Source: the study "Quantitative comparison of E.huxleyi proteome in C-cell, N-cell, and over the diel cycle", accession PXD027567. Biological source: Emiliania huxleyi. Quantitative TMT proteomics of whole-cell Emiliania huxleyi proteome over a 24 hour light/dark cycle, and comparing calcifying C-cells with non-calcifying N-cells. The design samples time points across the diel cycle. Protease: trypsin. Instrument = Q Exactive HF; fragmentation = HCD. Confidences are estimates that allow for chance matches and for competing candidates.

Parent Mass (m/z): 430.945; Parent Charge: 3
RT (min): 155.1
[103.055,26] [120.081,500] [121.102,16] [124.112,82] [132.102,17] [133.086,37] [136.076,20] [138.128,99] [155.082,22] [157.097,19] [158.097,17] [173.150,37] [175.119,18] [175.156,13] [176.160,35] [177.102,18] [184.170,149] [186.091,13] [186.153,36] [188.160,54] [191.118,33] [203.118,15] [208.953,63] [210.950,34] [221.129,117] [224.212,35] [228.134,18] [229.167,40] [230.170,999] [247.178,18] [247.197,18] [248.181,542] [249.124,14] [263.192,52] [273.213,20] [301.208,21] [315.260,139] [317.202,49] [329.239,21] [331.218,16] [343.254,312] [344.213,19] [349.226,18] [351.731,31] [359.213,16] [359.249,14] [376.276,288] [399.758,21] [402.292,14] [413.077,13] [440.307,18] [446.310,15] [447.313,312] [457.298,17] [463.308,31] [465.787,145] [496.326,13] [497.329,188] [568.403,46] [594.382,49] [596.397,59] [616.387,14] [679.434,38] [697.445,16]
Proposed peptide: [TMT6plex]-IPGVTFAK[TMT6plex]
Estimated confidence: 99%
Mods: a TMT 6/10/11-plex tag on the N-terminus and a TMT 6/10/11-plex tag on K8
Chemical formula: C56[13C]8H105N11[15N]2O14
Calculated mass: 1289.8113 Da
Cleavages seen: 7 of 7
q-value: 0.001
Measured neutral mass: 1289.813 Da
Labelled peaks: immonium F 120.081; cleaved tag 230.170; a1 315.260; b1 343.254; y1-NH3 359.249; y1 376.276; b2 440.307; y2 447.313; y7-H2O++ 465.787; b3 497.329; a4 568.403; y3 594.382; b4 596.397; b5-H2O 679.434; b5 697.445